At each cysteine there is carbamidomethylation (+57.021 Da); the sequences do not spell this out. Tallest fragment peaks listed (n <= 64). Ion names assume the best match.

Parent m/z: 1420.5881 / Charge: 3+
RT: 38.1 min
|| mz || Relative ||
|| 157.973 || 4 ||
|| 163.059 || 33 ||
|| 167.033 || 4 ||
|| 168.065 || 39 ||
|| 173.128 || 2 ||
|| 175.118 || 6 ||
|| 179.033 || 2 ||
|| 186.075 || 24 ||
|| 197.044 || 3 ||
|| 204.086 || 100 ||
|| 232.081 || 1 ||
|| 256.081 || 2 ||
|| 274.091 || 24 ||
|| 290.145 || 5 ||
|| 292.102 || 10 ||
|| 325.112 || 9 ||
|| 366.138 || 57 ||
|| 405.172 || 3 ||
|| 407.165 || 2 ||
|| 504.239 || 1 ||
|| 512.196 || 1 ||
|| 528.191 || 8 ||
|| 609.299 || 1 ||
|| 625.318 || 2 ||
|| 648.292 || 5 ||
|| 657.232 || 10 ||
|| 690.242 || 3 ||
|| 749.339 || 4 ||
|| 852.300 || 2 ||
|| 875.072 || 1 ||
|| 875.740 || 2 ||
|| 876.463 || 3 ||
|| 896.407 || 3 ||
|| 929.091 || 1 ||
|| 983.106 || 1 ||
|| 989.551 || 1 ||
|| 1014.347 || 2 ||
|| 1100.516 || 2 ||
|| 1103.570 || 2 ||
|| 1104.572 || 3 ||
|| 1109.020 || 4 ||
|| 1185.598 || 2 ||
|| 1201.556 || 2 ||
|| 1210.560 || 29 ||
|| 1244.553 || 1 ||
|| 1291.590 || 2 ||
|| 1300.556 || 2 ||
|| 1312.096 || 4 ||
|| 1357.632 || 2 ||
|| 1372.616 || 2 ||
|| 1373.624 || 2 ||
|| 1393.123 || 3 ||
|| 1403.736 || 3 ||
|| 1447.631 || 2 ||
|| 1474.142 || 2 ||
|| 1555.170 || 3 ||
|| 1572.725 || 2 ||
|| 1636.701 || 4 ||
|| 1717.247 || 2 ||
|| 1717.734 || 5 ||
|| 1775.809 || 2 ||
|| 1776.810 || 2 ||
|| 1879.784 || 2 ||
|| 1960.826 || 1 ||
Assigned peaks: {"HexNAc": 204.086, "HexHexNAc": 366.138, "HexNAc-2H2O": 168.065, "Y1^2+": 1210.560, "HexNAc-H2O": 186.075, "NeuAc-H2O": 274.091, "NeuAc": 292.102, "HexHexNAcNeuAc": 657.232, "Hex2HexNAc": 528.191, "y_1": 175.118, "y_6": 648.292, "y_2": 290.145, "Y0^2+": 1109.020, "y_7": 749.339, "Y2^2+": 1312.096, "y_3": 405.172, "Y3^2+": 1393.123, "y_8": 896.407, "Y5^2+": 1555.170, "Y4^2+": 1474.142, "a_2": 173.128, "y_14": 1572.725, "y_12": 1357.632, "y_4": 504.239, "y_11": 1244.553, "Y4^3+": 983.106, "Y3^3+": 929.091, "Y2^3+": 875.072}
Interpretation: SLGSGGSVSQLFSNFTGSVDDR carrying about 2043 Da of N-glycan of unsettled composition
Probability: 90%
Neutral mass: 4258.742 Da

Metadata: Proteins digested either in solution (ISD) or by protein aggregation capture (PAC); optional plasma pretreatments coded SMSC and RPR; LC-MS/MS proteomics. Enzyme: trypsin. Frag. method: HCD.